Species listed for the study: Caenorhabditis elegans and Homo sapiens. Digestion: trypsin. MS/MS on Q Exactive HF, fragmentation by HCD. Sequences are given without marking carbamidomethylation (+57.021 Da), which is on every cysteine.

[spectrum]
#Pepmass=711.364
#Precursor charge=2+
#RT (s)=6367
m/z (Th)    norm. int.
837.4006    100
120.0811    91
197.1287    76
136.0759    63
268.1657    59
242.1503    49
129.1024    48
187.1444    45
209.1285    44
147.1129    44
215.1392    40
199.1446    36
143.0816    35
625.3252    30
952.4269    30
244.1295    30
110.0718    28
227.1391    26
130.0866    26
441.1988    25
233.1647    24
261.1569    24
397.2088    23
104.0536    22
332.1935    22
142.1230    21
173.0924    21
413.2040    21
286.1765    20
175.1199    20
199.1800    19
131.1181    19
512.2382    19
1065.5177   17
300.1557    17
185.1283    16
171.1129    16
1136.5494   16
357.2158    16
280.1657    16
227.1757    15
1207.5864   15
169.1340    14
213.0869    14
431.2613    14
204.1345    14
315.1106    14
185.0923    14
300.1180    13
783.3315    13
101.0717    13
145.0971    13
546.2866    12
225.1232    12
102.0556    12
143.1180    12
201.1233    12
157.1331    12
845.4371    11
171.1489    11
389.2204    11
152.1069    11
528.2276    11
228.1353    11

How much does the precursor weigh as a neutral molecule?
Multiplying (m/z − 1.00728) by 2 gives a neutral mass of 1420.713 Da.

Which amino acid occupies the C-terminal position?
Lysine, written K.

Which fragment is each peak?
837.4006,y7
197.1287,b2-H2O
136.0759,imm(Y)
268.1657,b3-H2O
129.1024,y1-H2O
187.1444,a2
147.1129,y1
215.1392,b2
625.3252,y5
952.4269,y8
244.1295,internal TAA
130.0866,y1-NH3
441.1988,internal LDPD
397.2088,y3
286.1765,b3
512.2382,y4
1065.5177,y9
300.1557,internal ALD
1136.5494,y10
357.2158,b4
1207.5864,y11
528.2276,internal PDLDS

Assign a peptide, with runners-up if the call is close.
{"LTAALDPDLDSYK": 0.99}

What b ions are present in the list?
b2, b3 and b4.

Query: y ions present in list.
y1, y3, y4, y5, y7, y8, y9, y10 and y11.

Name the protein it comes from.
Pre-mRNA-splicing factor syf-2 (syf-2, Q09385, Caenorhabditis elegans), residues 128 to 140.

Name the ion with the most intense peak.
m/z 837.4006: y7, the last 7 residues (PDLDSYK), charge 1+.